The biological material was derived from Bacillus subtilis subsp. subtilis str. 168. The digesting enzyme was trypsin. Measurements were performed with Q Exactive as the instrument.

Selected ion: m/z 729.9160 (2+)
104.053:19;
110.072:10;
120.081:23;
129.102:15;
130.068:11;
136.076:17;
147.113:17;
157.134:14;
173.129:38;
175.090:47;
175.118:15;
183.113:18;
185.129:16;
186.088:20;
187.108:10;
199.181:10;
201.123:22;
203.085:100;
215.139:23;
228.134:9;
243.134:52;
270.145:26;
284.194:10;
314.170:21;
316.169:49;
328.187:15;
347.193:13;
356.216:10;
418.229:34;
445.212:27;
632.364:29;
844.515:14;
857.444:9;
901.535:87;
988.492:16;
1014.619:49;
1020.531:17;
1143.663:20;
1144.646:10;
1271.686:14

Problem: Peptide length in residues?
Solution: Number of residues: 14.

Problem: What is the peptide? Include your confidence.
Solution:
* MALELGLVTIAAEK: secure

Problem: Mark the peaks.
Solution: Imm-M at 104.053, y1-H2O at 129.102, y1 at 147.113, AL-CO internal at 157.134, VT-CO internal at 173.129, a2 at 175.090, VT-H2O internal at 183.113, AL internal at 185.129, VT internal at 201.123, b2 at 203.085, TI internal at 215.139, LE internal at 243.134, ALE internal at 314.170, b3 at 316.169, y3 at 347.193, LEL internal at 356.216, y4 at 418.229, b4 at 445.212, y6 at 632.364, y8 at 844.515, y9 at 901.535, y10 at 1014.619, y11 at 1143.663